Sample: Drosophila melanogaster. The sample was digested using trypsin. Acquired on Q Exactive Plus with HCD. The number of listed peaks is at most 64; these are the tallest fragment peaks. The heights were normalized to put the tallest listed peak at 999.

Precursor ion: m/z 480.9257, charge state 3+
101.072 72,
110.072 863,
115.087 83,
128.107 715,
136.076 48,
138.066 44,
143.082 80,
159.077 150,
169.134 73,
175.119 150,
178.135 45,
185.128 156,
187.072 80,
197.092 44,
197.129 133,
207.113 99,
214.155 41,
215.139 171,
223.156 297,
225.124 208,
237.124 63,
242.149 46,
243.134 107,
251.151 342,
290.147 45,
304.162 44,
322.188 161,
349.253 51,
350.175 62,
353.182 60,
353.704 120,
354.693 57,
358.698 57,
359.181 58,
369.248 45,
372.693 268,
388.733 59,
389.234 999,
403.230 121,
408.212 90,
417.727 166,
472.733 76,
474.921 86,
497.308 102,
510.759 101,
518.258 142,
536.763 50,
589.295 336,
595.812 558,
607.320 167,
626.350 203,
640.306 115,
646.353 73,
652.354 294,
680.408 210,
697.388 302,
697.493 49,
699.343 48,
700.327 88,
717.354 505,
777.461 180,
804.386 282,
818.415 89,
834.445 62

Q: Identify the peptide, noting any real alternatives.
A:
  HLGLGEHAEQALR[Label:13C(6)15N(4)] [99%]

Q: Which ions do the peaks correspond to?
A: y1 at 185.13, y3 at 369.25, y4 at 497.31, y5 at 626.35, y6 at 697.39, y7 at 834.45, y7++ at 417.73, y9++ at 510.76, y11++ at 595.81, y12++ at 652.35, b2 at 251.15, b6 at 607.32, b6++ at 304.16, b7++ at 372.69, b8++ at 408.21, b9++ at 472.73, b10++ at 536.76, a2 at 223.16, precursor-H2O+++ at 474.92, immonium Q at 101.07, immonium H at 110.07

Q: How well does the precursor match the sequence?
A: Expected m/z 480.9242; deviation +3.0 ppm.

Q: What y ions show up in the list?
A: y1, y3, y4, y5, y6, y7, y9, y11 and y12.